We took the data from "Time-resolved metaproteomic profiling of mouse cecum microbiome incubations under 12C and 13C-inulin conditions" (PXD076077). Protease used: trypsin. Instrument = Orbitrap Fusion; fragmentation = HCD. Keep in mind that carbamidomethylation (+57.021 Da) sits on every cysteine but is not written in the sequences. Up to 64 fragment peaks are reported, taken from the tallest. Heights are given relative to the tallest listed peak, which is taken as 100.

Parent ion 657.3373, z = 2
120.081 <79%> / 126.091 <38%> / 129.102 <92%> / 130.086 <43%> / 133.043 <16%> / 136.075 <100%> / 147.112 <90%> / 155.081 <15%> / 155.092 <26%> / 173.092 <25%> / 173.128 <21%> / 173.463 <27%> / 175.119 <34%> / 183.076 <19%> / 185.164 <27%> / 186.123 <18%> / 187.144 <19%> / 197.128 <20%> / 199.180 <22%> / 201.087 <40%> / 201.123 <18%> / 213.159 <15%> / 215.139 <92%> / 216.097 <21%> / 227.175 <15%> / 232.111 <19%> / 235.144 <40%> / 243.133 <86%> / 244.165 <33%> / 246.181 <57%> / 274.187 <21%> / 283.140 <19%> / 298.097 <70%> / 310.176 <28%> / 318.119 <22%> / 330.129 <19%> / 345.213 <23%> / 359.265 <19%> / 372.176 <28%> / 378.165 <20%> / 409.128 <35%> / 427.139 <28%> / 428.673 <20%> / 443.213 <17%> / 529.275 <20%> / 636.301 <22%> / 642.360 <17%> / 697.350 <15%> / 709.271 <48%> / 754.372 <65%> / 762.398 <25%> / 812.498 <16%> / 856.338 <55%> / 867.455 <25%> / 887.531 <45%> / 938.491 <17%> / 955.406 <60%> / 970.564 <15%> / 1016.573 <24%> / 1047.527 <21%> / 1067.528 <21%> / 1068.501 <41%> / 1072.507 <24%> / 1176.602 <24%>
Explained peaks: 129.102 y1-H2O+, 147.112 y1+, 120.081 immonium F, 298.097 b2+, 955.406 b8+, 246.181 y2+, 856.338 b7+, 709.271 b6+, 887.531 y8+, 130.086 y1-NH3+, 1068.501 b9+, 409.128 b3-H2O+, 427.139 b3+, 1176.602 y10+, 1016.573 y9+, 428.673 b7++, 529.275 int(PGQFV), 283.140 int(PGQ), 359.265 y3+, 642.360 int(PGQFVI), 133.043 immonium C(cam)
Matches:
- HCEPGQFVIVK (confidence 99%)
Chemical formula: C59H92N16O16S
Theoretical neutral mass: 1312.6598 Da
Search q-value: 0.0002
Neutral mass: 1312.660 Da
Order not shown by the fragments: P4-Q6